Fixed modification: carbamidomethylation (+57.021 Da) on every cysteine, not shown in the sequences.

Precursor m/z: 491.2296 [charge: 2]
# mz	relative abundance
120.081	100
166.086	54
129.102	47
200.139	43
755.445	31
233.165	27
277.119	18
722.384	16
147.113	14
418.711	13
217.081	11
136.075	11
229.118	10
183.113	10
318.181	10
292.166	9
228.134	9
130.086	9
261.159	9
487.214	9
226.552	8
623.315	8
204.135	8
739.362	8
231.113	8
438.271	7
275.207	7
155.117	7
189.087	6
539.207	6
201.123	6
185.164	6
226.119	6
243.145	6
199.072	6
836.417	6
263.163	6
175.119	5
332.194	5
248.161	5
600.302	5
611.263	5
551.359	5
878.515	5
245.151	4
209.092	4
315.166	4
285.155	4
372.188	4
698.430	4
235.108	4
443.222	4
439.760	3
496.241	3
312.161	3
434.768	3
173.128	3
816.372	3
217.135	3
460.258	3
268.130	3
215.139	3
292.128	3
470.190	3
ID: NKEDISEF
Assignment confidence: strong
Elemental formula: C42H64N10O17
Monoisotopic mass: 980.4451 Da
Mass error: -0.5 ppm
Bond coverage: 5 of 7
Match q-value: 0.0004
Protein match: Aspartate carbamoyltransferase (Ferpe_0278, H9UA76)
Species: Fervidobacterium pennivorans
Neutral mass: 980.445 Da
Termini: one end was not made by the enzyme
Order not shown by the fragments: N1-K2, S6-E7
Peak identities: 120.081 [imm F], 166.086 [y1], 277.119 [y2-H2O], 487.214 [b4], 226.119 [b2-NH3], 243.145 [b2], 600.302 [b5], 372.188 [b3], 235.108 [b4-H2O++], 816.372 [b7], 470.190 [b4-NH3]

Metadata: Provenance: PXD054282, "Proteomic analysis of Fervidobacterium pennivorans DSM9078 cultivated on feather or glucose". Organism of origin: Fervidobacterium pennivorans DSM 9078. Conditions of this sample: strain: DSM 9078; genome: CP003260. Digestion protease: trypsin. Measurements were performed with Orbitrap Exploris 480 as the instrument.